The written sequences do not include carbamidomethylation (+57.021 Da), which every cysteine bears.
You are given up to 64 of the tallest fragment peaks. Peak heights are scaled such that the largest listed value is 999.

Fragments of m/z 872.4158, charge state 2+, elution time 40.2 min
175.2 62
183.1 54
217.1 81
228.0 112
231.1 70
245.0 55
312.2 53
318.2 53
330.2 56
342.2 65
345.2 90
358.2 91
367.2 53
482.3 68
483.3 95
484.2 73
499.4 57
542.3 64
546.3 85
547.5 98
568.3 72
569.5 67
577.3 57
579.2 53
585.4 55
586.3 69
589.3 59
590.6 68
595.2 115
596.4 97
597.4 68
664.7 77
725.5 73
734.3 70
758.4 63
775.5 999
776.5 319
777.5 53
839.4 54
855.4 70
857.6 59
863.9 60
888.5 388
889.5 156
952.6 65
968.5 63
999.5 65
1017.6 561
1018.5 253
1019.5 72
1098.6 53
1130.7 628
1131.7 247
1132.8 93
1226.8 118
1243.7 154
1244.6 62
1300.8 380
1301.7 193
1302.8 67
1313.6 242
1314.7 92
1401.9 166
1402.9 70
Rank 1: LGFISEESFMAEVER
P(correct): 90%
Runners-up: none found
Mods: none | Chemical formula: C77H118N18O26S | Calculated mass: 1742.8185 Da | Matched intensity: 11% | Bonds covered: 6 of 14 | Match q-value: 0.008 | Observed mass: 1742.817 Da
What each peak is:
* 1313.6 = y(11)+
* 1226.8 = y(10)+
* 1314.7 = y(11)+ 13C
* 734.3 = y(6)+
* 586.3 = y(5)-NH3+
* 758.4 = b(7)-H2O+
* 968.5 = y(8)+
* 175.2 = y(1)+
* 585.4 = y(5)-H2O+
* 318.2 = b(3)+

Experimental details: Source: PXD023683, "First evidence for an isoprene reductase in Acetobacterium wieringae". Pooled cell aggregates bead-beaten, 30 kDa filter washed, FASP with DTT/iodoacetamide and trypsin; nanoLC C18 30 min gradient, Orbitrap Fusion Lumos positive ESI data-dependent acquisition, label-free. Sample conditions: organism: enrichment culture (Acetobacterium wieringae and Comamonas sp.); material: cells; medium: H2/bicarbonate minimal medium; treatment: isoprene; time: 10 days. Cleavage enzyme: trypsin. Fragmentation: HCD; instrument: Orbitrap Fusion Lumos. Fragment tolerance: 0.5 m/z.